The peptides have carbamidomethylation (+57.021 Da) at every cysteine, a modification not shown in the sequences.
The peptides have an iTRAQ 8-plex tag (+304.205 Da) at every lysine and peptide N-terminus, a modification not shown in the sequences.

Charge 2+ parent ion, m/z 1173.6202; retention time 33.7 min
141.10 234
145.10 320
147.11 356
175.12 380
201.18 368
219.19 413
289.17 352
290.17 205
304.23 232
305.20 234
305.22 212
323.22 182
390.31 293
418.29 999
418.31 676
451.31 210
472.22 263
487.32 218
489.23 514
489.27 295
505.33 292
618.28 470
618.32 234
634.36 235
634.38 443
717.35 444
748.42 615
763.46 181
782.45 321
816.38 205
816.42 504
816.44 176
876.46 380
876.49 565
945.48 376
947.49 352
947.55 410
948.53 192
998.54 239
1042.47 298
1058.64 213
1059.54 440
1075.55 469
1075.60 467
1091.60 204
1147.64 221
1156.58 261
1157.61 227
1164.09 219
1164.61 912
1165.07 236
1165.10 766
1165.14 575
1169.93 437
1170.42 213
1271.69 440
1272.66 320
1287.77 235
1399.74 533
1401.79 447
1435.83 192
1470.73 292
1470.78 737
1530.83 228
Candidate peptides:
* LSENQAQVLNEVVEAENR [very high, 99%]
Molecular formula: C91[13C]7H164N29[15N]O36; Intensity explained: 49%; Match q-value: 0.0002; Precursor neutral mass: 2345.226 Da; Stretches of unproven order: V8-L9, A15-E16
Peak identities: y1 (175.12) | y2 (289.17) | a1 (390.31) | b1 (418.31) | y4-NH3 (472.22) | b2-H2O (487.32) | y4 (489.23) | b2 (505.33) | y5 (618.28) | b3 (634.38) | y6 (717.35) | b4 (748.42) | y7 (816.42) | b5 (876.46) | y8 (945.48) | y9-NH3 (1042.47) | y9 (1059.54) | b7 (1075.55) | b8-NH3 (1157.61) | p-H2O 2+ (1164.61) | p-NH3 2+ (1165.10) | y11 (1271.69) | y12 (1399.74) | b10 (1401.79) | y13 (1470.73) | b11 (1530.83)

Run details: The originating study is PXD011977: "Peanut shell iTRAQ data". The sample was obtained from Arachis hypogaea. The protease used was trypsin. Mass spectrometer used: TripleTOF 5600.